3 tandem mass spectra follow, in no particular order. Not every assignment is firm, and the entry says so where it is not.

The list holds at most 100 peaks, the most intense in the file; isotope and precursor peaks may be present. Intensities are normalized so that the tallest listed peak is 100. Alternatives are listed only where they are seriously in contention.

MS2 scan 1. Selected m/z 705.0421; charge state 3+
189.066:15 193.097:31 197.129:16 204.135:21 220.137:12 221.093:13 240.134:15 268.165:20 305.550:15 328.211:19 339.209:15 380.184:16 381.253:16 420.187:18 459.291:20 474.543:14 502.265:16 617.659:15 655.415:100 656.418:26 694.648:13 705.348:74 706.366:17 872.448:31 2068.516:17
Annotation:
* 204.135 = y2
* 459.291 = y5
* 655.415 = y7
* 328.211 = y7^2+
* 221.093 = b2
* 380.184 = b7^2+
* 872.448 = b8
* 193.097 = a2
* 197.129 = int(PV)
* 268.165 = int(PVA)
* 381.253 = int(IPVA)
* 656.418 = y7 M+1
Candidate peptides:
- GYEKPSPIQEESIPVALAGK - 0.90
Molecular formula: C95H153N23O31 | Calculated mass: 2112.1103 Da | Mass error: -2.7 ppm | Share of listed intensity explained: 56%

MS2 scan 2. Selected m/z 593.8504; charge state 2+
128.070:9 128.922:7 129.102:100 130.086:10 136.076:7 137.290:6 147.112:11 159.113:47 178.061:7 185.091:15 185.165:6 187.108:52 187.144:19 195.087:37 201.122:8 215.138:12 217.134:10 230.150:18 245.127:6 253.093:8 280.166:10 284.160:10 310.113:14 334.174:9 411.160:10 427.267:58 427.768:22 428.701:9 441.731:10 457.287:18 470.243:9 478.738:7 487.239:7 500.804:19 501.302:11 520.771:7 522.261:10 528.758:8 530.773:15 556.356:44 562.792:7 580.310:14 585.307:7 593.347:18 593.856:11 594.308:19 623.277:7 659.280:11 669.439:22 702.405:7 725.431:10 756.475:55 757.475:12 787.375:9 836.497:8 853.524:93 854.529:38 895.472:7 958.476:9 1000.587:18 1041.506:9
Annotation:
* 147.112 = y1
* 457.287 = y4
* 556.356 = y5
* 669.439 = y6
* 756.475 = y7
* 853.524 = y8
* 427.267 = y8^2+
* 1000.587 = y9
* 500.804 = y9^2+
* 187.108 = b2
* 334.174 = b3
* 129.102 = y1-18
* 130.086 = y1-17
* 836.497 = y8-17
* 159.113 = a2
* 185.091 = int(PS)
* 201.122 = int(SI)
* 217.134 = int(FP-28)
* 245.127 = int(FP)
* 427.768 = y8^2+ M+1
* 501.302 = y9^2+ M+1
* 757.475 = y7 M+1
* 854.529 = y8 M+1
Candidate peptides:
- SVFPSIVGRPK - 0.99
Molecular formula: C55H91N15O14 | Calculated mass: 1185.6870 Da | Mass error: -0.6 ppm | Share of listed intensity explained: 63%

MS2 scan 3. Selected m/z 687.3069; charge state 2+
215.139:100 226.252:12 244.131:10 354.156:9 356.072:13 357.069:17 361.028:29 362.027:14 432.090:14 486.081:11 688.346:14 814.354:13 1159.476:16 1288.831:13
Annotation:
* 215.139 = y2
* 814.354 = b8
* 1159.476 = b11
Candidate peptides:
- DTEGGPKEEESPV - 0.60
- something unlisted - 0.40

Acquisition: BioID proximity labelling in gametocytes, streptavidin enrichment of biotinylated proteins, then LC-MS/MS proteomics. The protease used was trypsin. Peptides were fragmented with HCD.